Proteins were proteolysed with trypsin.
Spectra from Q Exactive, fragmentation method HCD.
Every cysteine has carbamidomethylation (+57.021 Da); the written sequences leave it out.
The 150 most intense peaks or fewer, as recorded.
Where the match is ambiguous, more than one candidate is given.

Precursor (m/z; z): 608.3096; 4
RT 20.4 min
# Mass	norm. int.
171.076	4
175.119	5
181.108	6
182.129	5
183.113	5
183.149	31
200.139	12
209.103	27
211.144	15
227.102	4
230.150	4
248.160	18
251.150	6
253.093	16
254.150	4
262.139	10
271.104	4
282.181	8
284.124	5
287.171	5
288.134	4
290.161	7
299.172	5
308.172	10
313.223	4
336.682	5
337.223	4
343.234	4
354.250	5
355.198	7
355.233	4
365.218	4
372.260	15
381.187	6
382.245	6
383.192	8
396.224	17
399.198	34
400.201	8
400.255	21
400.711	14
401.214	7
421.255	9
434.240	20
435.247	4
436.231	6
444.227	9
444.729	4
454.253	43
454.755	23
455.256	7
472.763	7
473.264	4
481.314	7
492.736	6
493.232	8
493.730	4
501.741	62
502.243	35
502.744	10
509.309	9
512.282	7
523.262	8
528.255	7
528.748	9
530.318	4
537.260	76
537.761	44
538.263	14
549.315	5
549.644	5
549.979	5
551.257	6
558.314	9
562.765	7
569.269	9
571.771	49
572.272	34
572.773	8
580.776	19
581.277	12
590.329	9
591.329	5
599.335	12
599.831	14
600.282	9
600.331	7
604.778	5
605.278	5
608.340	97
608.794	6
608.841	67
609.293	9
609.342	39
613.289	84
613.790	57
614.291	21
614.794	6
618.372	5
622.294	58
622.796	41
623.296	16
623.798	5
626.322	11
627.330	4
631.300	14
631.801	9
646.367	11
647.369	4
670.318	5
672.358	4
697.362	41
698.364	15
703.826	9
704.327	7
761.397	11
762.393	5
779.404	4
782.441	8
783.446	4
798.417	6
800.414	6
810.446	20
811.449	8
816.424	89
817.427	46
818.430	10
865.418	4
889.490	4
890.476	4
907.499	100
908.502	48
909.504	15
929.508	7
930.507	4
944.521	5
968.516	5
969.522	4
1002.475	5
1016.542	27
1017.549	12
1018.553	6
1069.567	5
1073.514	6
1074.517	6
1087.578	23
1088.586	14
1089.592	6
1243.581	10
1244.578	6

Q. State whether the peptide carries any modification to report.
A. The answer is no.

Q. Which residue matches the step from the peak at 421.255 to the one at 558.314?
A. The two peaks differ by 137.059; this matches histidine (H), residue mass 137.059.

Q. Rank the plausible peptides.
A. HAVLHNQSDASTYVPLANIHDK (very high)

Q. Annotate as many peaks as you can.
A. 262.139: y2 +DK, 399.198: y3 +H, 512.282: y4 +I, 626.322: y5 +N, 697.362: y6 +A, 810.446: y7 +L, 907.499: y8 +P, 454.253: y8 2+, 209.103: b2 +HA, 308.172: b3 +V, 421.255: b4 +L, 558.314: b5 +H, 672.358: b6 +N, 336.682: b6 2+, 800.414: b7 +Q, 400.711: b7 2+, 444.227: b8 2+ +S, 1002.475: b9 +D, 501.741: b9 2+, 1073.514: b10 +A, 537.260: b10 2+, 580.776: b11 2+ +S, 631.300: b12 2+ +T, 381.187: y3-H2O, 889.490: y8-H2O, 890.476: y8-NH3, 290.161: b3-H2O, 492.736: b9-H2O 2+, 493.232: b9-NH3 2+, 528.255: b10-H2O 2+, 528.748: b10-NH3 2+, 571.771: b11-H2O 2+, 1243.581: b12-H2O, 622.294: b12-H2O 2+, 703.826: b13-H2O 2+, 181.108: a2, 530.318: a5, 183.149: int PL-CO, 211.144: int PL, 251.150: int LH, 253.093: int HD, 282.181: int PLA, 299.172: int LAN, 396.224: int PLAN, 436.231: int ANIH, 509.309: int PLANI, 646.367: int PLANIH, 400.201: y3 isotope, 401.214: b7 2+ isotope, 444.729: b8 2+ isotope, 454.755: y8 2+ isotope, 455.256: y8 2+ 2nd isotope, 493.730: b9-NH3 2+ isotope, 502.243: b9 2+ isotope, 502.744: b9 2+ 2nd isotope, 537.761: b10 2+ isotope, 538.263: b10 2+ 2nd isotope, 572.272: b11-H2O 2+ isotope, 572.773: b11-H2O 2+ 2nd isotope, 581.277: b11 2+ isotope, 622.796: b12-H2O 2+ isotope, 623.296: b12-H2O 2+ 2nd isotope, 623.798: b12-H2O 2+ 3rd isotope, 627.330: y5 isotope, 631.801: b12 2+ isotope, 647.369: int PLANIH isotope, 698.364: y6 isotope, 704.327: b13-H2O 2+ isotope, 811.449: y7 isotope, 908.502: y8 isotope, 909.504: y8 2nd isotope, 1074.517: b10 isotope, 1244.578: b12-H2O isotope

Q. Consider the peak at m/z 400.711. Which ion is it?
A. Assignment for m/z 400.711: b7 2+, i.e. the first 7 residues (HAVLHNQ), charge 2+.

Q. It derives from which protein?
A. 2-oxoglutarate dehydrogenase E1 component (sucA, B6EHV4), residues 630 to 651.

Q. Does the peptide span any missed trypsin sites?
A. Zero missed sites.

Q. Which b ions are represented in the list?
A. b2, b3, b4, b5, b6, b7, b8, b9, b10, b11 and b12.